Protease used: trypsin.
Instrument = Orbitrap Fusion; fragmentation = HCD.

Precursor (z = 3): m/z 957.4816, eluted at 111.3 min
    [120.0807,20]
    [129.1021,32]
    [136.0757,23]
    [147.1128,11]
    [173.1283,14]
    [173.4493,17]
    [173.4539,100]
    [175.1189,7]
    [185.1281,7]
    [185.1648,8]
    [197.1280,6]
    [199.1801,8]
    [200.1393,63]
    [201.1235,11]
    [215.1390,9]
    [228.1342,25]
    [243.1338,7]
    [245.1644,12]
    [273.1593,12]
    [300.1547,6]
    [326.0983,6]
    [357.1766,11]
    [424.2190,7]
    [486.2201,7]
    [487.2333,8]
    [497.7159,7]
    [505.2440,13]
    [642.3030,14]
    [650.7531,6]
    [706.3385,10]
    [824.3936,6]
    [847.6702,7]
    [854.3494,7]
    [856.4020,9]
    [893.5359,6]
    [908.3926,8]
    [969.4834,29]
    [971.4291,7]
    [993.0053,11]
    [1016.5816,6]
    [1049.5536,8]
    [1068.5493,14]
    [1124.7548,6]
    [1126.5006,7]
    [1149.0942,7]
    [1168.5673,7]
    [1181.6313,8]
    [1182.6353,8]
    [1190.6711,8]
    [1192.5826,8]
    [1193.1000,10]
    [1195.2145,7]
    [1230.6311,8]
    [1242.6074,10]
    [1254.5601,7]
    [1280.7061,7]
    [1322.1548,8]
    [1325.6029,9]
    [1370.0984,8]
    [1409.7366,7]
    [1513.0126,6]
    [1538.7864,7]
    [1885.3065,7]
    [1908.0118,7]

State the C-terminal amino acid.
Lysine, i.e. K.

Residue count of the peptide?
25 residues.

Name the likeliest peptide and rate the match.
NIEEAESIADLFEEVLVLVDHPTC(+57.02)K, high

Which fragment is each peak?
147.1128 y1+ +K; 505.2440 y4+ +PTC(+57.02); 642.3030 y5+ +H; 856.4020 y7+ +VD; 969.4834 y8+ +L; 1068.5493 y9+ +V; 1181.6313 y10+ +L; 1280.7061 y11+ +V; 1409.7366 y12+ +E; 1538.7864 y13+ +E; 993.0053 y17++; 1049.5536 y18++ +I; 1193.1000 y21++ +AES; 1322.1548 y23++ +EE; 228.1342 b2+ +NI; 357.1766 b3+ +E; 486.2201 b4+ +E; 129.1021 y1-H2O+; 487.2333 y4-H2O+; 200.1393 a2+; 300.1547 internal-IAD; 120.0807 imm(F); 1182.6353 y10+ isotope

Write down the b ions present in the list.
b2, b3 and b4.

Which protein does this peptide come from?
Alanine racemase (alr, A0AA86AJQ8, Sulfurospirillum multivorans), residues 60 to 84.